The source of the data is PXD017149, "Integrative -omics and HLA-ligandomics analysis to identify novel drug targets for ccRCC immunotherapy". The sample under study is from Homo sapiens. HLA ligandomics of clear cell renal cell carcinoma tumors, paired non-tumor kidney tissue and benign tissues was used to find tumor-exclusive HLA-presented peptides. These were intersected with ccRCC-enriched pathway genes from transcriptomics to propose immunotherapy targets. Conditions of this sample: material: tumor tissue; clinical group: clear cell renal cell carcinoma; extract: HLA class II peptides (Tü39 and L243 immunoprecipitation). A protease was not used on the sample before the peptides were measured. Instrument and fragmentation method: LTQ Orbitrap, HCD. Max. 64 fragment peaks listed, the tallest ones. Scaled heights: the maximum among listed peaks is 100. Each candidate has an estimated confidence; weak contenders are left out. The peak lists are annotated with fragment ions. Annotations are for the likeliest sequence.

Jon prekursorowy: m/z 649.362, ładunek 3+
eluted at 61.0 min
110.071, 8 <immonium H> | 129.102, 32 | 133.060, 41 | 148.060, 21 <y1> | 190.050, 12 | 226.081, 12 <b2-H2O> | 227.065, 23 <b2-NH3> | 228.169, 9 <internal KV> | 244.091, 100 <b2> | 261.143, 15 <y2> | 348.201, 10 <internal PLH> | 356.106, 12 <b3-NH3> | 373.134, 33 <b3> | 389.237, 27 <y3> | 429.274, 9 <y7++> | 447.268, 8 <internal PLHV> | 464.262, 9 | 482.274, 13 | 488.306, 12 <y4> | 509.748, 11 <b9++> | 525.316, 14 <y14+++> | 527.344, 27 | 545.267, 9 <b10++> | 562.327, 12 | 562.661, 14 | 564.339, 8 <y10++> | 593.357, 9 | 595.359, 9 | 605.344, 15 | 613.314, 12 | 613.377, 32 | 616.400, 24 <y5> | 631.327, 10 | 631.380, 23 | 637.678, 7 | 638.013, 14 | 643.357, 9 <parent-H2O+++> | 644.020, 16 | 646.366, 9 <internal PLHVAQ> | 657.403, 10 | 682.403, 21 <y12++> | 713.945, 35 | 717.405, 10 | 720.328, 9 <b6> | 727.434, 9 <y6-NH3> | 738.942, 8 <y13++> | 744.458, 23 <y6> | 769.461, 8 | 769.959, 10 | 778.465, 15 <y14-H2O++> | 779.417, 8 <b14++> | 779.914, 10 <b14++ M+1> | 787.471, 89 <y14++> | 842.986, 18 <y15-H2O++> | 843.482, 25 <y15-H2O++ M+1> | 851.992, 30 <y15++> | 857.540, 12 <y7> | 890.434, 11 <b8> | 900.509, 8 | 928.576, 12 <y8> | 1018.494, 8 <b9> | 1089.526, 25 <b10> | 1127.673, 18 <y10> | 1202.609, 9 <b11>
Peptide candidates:
* DQEPLHVAQALQKVKIE | confident
Modifications: none
Calculated monoisotopic mass: 1945.0633 Da
Intensity explained: 66%